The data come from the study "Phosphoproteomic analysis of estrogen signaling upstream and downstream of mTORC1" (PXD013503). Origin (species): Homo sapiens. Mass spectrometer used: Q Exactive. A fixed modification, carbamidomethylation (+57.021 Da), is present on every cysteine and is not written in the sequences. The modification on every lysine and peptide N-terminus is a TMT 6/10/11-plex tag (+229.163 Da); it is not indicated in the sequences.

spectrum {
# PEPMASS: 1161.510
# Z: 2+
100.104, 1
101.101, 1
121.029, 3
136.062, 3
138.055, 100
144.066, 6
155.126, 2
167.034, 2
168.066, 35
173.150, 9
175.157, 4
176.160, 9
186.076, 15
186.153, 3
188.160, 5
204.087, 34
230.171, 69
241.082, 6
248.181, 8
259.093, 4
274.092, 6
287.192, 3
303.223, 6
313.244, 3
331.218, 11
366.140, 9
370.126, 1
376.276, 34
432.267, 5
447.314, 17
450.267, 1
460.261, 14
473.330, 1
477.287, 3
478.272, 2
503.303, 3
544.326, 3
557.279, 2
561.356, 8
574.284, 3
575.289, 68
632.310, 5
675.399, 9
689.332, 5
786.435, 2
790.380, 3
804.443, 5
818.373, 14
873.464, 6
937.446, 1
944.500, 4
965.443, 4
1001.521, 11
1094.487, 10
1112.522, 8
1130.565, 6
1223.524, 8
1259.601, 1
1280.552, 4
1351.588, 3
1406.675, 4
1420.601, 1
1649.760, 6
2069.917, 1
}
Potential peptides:
1. TEDGGEFEEGAS(ph)ENNAK [99%]
Modifications: phosphorylation on S12; Theoretical neutral mass: 2321.0102 Da; Bonds covered: 16 of 16; From protein: 17S U2 SnRNP complex component HTATSF1 (HTATSF1, O43719); Organism: Homo sapiens
Peak identities: 230.171 [cleaved tag] | 575.289 [b3] | 376.276 [y1] | 447.314 [y2] | 460.261 [b2] | 818.373 [b6] | 1001.521 [y8-H3PO4] | 331.218 [b1] | 1094.487 [b8] | 675.399 [y4] | 1223.524 [b9] | 1112.522 [precursor-H3PO4²⁺] | 561.356 [y3] | 1649.760 [y14-H3PO4] | 303.223 [a1] | 241.082 [internal-EE-H2O] | 873.464 [y6-H3PO4] | 1130.565 [y9-H3PO4] | 632.310 [b4] | 804.443 [y5] | 689.332 [b5] | 432.267 [a2] | 1280.552 [b10] | 944.500 [y7-H3PO4] | 259.093 [internal-EE] | 1406.675 [y11-H3PO4] | 965.443 [b7] | 1351.588 [b11] | 544.326 [y3-NH3] | 790.380 [a6] | 786.435 [y5-H2O] | 557.279 [b3-H2O] | 1420.601 [b12-H3PO4] | 937.446 [a7] | 1259.601 [y10-H3PO4]